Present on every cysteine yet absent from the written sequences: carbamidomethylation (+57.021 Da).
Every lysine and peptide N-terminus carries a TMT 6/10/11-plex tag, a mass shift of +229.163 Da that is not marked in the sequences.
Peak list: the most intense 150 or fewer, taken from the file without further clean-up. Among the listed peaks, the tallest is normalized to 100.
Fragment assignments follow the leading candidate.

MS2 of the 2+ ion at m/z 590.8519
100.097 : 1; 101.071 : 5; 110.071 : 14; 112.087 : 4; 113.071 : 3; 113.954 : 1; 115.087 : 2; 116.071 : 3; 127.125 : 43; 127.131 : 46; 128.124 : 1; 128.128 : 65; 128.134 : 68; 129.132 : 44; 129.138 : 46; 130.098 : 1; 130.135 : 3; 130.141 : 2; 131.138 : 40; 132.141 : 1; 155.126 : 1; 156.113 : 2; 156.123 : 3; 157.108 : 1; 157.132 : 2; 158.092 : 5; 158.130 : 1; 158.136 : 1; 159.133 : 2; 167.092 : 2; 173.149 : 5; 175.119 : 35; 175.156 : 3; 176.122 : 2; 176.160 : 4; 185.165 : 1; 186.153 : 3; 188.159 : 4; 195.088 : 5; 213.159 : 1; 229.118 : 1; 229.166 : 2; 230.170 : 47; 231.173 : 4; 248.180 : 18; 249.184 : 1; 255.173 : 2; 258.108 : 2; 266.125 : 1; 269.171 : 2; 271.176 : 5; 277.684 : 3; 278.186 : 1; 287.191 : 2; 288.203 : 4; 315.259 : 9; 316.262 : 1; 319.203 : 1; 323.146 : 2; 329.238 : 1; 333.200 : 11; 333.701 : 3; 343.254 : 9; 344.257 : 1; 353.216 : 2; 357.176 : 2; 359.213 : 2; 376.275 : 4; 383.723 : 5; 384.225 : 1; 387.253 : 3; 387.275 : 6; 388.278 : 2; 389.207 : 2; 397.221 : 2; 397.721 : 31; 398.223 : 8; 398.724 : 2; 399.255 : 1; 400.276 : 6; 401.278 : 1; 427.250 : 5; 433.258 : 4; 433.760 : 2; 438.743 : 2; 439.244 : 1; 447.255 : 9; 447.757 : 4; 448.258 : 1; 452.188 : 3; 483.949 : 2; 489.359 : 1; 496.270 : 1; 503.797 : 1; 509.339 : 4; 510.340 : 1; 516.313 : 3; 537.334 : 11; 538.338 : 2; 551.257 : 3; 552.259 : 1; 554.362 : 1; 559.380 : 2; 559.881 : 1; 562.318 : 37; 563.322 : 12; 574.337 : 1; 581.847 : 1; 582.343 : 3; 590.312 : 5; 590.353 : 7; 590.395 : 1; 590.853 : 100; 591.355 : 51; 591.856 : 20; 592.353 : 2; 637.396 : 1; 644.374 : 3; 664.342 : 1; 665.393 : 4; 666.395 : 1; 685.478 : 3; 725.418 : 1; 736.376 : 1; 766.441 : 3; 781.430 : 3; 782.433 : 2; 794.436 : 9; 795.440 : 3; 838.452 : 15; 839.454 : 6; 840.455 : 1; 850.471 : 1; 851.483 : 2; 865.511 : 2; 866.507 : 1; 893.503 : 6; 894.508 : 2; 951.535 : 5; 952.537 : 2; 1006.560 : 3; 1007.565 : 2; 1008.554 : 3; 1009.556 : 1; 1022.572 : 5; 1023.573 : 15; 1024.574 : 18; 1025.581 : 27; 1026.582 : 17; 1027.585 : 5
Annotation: 101.071 Imm-Q, 110.071 Imm-H, 112.087 Imm-R-NH3, 127.125 reporter, 127.131 reporter, 128.124 reporter, 128.128 reporter, 128.134 reporter, 129.132 reporter, 129.138 reporter, 130.135 reporter, 130.141 reporter, 131.138 reporter, 132.141 reporter M+1, 157.108 y1-H2O, 158.092 y1-NH3, 167.092 GH-CO internal, 175.119 y1, 176.122 y1 M+1, 185.165 VI-CO internal, 195.088 GH internal, 213.159 VI internal, 229.118 EV internal, 230.170 intact tag, 231.173 intact tag M+1, 258.108 QE internal, 266.125 HQ internal, 271.176 y2-NH3, 288.203 y2, 315.259 a1, 316.262 a1 M+1, 323.146 GHQ internal, 333.200 b4++, 333.701 b4++ M+1, 343.254 b1, 344.257 b1 M+1, 357.176 QEV internal, 387.275 y3, 388.278 y3 M+1, 389.207 b5-NH3++, 397.721 b5++, 398.223 b5++ M+1, 398.724 b5++ M+2, 400.276 b2, 401.278 b2 M+1, 438.743 b6-NH3++, 439.244 b6-NH3++ M+1, 447.255 b6++, 447.757 b6++ M+1, 448.258 b6++ M+2, 452.188 GHQE internal, 503.797 b7++, 509.339 a3, 510.340 a3 M+1, 516.313 y4, 537.334 b3, 538.338 b3 M+1, 581.847 parent-H2O++, 582.343 parent-NH3++, 590.853 parent++, 591.355 parent++ M+1, 591.856 parent++ M+2, 592.353 parent++ M+3, 637.396 a4, 644.374 y5, 665.393 b4, 666.395 b4 M+1, 766.441 a5, 781.430 y6, 782.433 y6 M+1, 794.436 b5, 795.440 b5 M+1, 838.452 y7, 839.454 y7 M+1, 840.455 y7 M+2, 865.511 a6, 866.507 a6 M+1, 893.503 b6, 894.508 b6 M+1
Candidate peptides:
1. IGHQEVIR - 99%
Mods: only the fixed ones; Chemical formula: C49[13C]4H90N15[15N]O14; Share of listed intensity explained: 75%; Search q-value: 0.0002; Protein match: peptidylprolyl isomerase (fkbp1aa, I3IXF2); Protein positions: 51-58; Protein's organism: Oreochromis niloticus; Measured neutral mass: 1179.689 Da

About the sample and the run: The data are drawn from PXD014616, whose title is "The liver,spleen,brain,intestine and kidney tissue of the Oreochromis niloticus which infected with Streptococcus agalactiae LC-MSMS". The sample was prepared from Oreochromis niloticus niloticus. Nile tilapia were infected with a virulent Streptococcus agalactiae strain (HN016) or its attenuated passage-derived strain (YM001), alongside uninfected controls, to study how the pathogen causes acute meningitis. Host tissues were analysed by TMT-labelled quantitative proteomics with high-pH peptide fractionation. Sample details: fraction: 10. Peptides were generated by digestion with trypsin. Instrument: Q Exactive, HCD.